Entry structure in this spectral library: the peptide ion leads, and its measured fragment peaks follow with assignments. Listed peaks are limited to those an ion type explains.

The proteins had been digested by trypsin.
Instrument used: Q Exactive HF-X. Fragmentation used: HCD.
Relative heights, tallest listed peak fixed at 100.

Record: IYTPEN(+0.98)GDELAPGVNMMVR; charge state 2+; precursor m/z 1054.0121
136.077 / 5% "immonium Y"; 175.121 / 6% "y1+"; 199.110 / 7% "TP internal"; 227.106 / 9% "PE internal"; 249.163 / 15% "a2+";
265.121 / 4% "YT internal"; 277.158 / 23% "b2+"; 328.155 / 4% "TPE internal"; 342.134 / 5% "PEN(+0.98) internal"; 378.207 / 10% "b3+";
443.182 / 4% "TPEN(+0.98) internal"; 514.184 / 11% "PEN(+0.98)GD internal"; 536.275 / 3% "y4+"; 643.226 / 5% "PEN(+0.98)GDE internal"; 650.320 / 10% "y5+";
806.411 / 3% "y7+"; 856.403 / 6% "y16-H2O++"; 865.408 / 75% "y16++"; 903.465 / 100% "y8+"; 906.929 / 8% "y17-H2O++";
915.934 / 18% "y17++"; 974.503 / 34% "y9+"; 1087.588 / 12% "y10+"; 1216.634 / 8% "y11+"; 1331.659 / 6% "y12+";
1388.686 / 10% "y13+"; 1503.711 / 17% "y14+"; 1632.752 / 3% "y15+"; 1729.807 / 10% "y16+"
Estimated confidence: near certain

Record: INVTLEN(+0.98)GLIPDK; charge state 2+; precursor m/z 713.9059
129.104 / 17% "y1-H2O+"; 130.088 / 10% "y1-NH3+"; 147.115 / 23% "y1+"; 171.115 / 9% "GL internal"; 200.142 / 14% "a2+";
211.111 / 13% "b2-NH3+"; 228.137 / 100% "b2+"; 262.143 / 13% "y2+"; 327.208 / 12% "b3+"; 359.197 / 81% "y3+";
642.390 / 9% "y6+"; 757.420 / 15% "y7+"; 886.462 / 17% "y8+"; 999.549 / 15% "y9+"; 1100.597 / 23% "y10+";
1199.667 / 10% "y11+"
Estimated confidence: near certain

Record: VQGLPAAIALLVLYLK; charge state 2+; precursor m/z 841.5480
169.099 / 3% "PA internal"; 186.090 / 4% "QG internal"; 211.110 / 9% "b2-NH3+"; 228.137 / 44% "b2+"; 240.137 / 5% "PAA internal";
268.133 / 4% "b3-NH3+"; 285.159 / 100% "b3+"; 299.175 / 9% "QGL internal"; 353.223 / 9% "LPAA internal"; 370.249 / 36% "a4+";
398.245 / 15% "b4+"; 423.265 / 4% "y3+"; 424.261 / 5% "PAAIA internal"; 536.353 / 4% "y4+"; 537.348 / 8% "PAAIAL internal";
635.420 / 4% "y5+"; 642.930 / 5% "y12++"; 748.504 / 3% "y6+"; 861.592 / 4% "y7+"; 932.629 / 9% "y8+";
1045.716 / 7% "y9+"; 1116.753 / 6% "y10+"; 1187.787 / 3% "y11+"; 1284.845 / 76% "y12+"; 1454.954 / 11% "y14+"
Estimated confidence: near certain